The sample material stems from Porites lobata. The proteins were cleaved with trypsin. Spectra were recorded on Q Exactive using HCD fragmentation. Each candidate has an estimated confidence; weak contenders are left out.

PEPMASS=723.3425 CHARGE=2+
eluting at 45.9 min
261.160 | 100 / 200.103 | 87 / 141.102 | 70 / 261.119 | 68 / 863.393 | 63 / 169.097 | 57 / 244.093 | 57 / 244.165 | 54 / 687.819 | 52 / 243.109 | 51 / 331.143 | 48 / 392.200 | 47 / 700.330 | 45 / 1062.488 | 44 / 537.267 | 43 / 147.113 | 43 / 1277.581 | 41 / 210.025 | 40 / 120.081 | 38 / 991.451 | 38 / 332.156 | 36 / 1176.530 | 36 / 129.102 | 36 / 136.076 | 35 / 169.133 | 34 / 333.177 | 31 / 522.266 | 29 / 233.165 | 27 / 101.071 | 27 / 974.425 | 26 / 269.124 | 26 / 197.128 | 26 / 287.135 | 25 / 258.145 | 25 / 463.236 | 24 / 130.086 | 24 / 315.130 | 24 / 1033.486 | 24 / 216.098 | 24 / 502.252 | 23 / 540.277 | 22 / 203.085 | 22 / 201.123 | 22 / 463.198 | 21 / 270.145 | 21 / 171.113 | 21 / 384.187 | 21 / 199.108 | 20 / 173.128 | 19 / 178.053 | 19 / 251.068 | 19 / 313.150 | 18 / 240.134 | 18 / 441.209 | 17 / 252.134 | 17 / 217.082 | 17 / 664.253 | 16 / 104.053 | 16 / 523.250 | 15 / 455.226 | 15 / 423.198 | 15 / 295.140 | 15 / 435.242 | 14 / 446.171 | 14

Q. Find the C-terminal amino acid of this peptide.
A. That is lysine (K).

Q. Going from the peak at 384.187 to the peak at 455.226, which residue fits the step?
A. Gap of 71.039 observed, consistent with residue mass 71.037 for alanine (A).

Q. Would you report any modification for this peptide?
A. None to report.

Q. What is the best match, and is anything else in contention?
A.
1. APTNAQYYGFGEK (prob. 0.90)

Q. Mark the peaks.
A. 101.071 -> immonium Q, 120.081 -> immonium F, 129.102 -> y1-H2O, 130.086 -> y1-NH3, 136.076 -> immonium Y, 141.102 -> a2, 147.113 -> y1, 169.097 -> b2, 252.134 -> b3-H2O, 258.145 -> y2-H2O, 269.124 -> internal-TNA-H2O, 270.145 -> b3, 287.135 -> internal-TNA, 295.140 -> internal-PTN-H2O, 313.150 -> internal-PTN, 333.177 -> y3, 384.187 -> b4, 423.198 -> y7-H2O++, 455.226 -> b5, 537.267 -> y5, 687.819 -> y12++, 700.330 -> y6, 863.393 -> y7, 974.425 -> y8-NH3, 991.451 -> y8, 1062.488 -> y9, 1176.530 -> y10, 1277.581 -> y11

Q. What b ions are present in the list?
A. b2, b3, b4 and b5.

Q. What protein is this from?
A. Alpha-glucosidase (PLOB_00004535, A0ABN8N9R5), residues 153 to 165.

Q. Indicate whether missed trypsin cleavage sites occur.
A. None present.